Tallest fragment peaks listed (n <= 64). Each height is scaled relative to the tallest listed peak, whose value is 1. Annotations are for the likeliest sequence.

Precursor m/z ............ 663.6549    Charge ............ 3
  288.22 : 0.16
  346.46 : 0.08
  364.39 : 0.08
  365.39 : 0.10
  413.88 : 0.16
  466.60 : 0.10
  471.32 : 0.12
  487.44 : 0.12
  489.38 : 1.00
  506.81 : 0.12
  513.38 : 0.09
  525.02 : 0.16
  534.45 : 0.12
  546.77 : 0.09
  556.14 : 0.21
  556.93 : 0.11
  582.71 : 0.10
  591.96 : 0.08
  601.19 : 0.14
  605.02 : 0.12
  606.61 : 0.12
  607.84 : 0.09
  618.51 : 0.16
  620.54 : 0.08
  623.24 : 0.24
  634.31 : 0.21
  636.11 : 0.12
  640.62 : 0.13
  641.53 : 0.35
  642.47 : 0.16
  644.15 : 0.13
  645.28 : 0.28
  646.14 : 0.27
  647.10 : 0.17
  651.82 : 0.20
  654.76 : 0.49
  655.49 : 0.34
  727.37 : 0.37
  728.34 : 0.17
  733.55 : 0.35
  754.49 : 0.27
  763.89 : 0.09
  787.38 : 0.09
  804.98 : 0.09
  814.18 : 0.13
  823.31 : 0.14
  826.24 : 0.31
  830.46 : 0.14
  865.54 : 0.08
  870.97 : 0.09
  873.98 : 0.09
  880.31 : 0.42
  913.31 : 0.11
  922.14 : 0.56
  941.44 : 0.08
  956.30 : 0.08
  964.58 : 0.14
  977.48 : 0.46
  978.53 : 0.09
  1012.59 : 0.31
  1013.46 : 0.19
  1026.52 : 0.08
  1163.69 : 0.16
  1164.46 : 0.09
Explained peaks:
y9²⁺: 489.38
b17²⁺: 922.14
y9: 977.48
y8: 880.31
b6: 727.37
y7: 733.55
b9: 1012.59
b7: 826.24
b9 M+1: 1013.46
b6 M+1: 728.34
y10²⁺: 525.02
b7²⁺: 413.88
y6: 618.51
y11: 1163.69
b8²⁺: 471.32
y5: 487.44
b9²⁺: 506.81
y9 M+1: 978.53
b16²⁺: 865.54
b8: 941.44
b6²⁺: 364.39
Candidate: HSM(+15.99)ELLVDAPM(+15.99)DMGLGIK, 0.70 / HSM(+15.99)ELLVDAPMDM(+15.99)GLGIK, 0.25
Neutral mass: 1987.943 Da

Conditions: Organisms in this study: Bathymodiolus thermophilus and Bathymodiolus azoricus. Sample details: material: gill tissue. Peptides were produced with trypsin as the protease. The fragment scans are low resolution (about ±0.5 m/z).